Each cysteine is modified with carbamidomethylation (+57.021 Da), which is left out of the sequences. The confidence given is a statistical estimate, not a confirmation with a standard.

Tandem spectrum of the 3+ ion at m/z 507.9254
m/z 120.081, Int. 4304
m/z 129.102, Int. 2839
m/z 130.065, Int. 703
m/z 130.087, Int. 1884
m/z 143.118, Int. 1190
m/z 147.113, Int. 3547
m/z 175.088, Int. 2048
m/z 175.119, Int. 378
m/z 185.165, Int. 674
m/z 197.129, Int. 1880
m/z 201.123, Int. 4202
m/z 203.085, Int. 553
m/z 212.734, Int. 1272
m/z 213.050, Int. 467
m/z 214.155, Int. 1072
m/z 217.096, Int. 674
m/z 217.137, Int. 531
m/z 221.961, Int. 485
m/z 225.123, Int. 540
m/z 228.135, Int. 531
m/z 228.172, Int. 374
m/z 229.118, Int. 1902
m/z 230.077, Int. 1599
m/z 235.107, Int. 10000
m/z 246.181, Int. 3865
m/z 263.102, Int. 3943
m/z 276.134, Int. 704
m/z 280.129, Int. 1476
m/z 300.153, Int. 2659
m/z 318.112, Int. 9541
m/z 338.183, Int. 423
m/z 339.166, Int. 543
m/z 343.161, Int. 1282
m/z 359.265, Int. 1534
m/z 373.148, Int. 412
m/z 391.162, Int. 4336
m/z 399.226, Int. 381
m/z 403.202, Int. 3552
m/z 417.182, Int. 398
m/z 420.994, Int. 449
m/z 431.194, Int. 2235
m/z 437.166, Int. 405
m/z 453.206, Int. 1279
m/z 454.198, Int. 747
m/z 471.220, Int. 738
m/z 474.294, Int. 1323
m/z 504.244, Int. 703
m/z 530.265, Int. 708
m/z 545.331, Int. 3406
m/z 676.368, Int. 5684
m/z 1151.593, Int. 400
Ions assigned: y1+ +K = 147.11 | y2+ +V = 246.18 | y3+ +I = 359.27 | y4+ +D = 474.29 | y5+ +A = 545.33 | y6+ +M = 676.37 | b2+ +DF = 263.10 | b3+ +Q = 391.16 | b4+ +L = 504.24 | y1-H2O+ = 129.10 | y1-NH3+ = 130.09 | y2-H2O+ = 228.17 | b3-H2O+ = 373.15 | a2+ = 235.11 | int. MA-CO = 175.09 | int. DI-CO = 201.12 | int. MA = 203.09 | int. LN = 228.14 | int. DI = 229.12 | int. ND = 230.08 | int. FQ = 276.13 | int. ADI = 300.15 | int. MAD = 318.11 | int. LND = 343.16 | int. ADIV = 399.23 | int. DIMA = 431.19 | int. QLND = 471.22 | F immonium = 120.08
Putative peptide: DFQLNDIMADIVK
ID confidence: 99%
PTMs: none; Calculated monoisotopic mass: 1520.7545 Da; Precursor error: -0.1 ppm; Backbone bonds with an ion: 9 of 12; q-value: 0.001; Observed mass: 1520.754 Da; Residues whose order the peaks leave open: D1-F2, N5-I7

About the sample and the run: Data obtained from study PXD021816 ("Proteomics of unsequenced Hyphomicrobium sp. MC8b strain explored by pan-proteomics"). The sample was prepared from Hyphomicrobium sp. MC8b. The sample: strain: MC8b; material: cells; medium: mineral minimal medium; time: exponential phase; genome: PRJEB40967. Peptides were generated by digestion with trypsin. Source instrument: Q Exactive HF.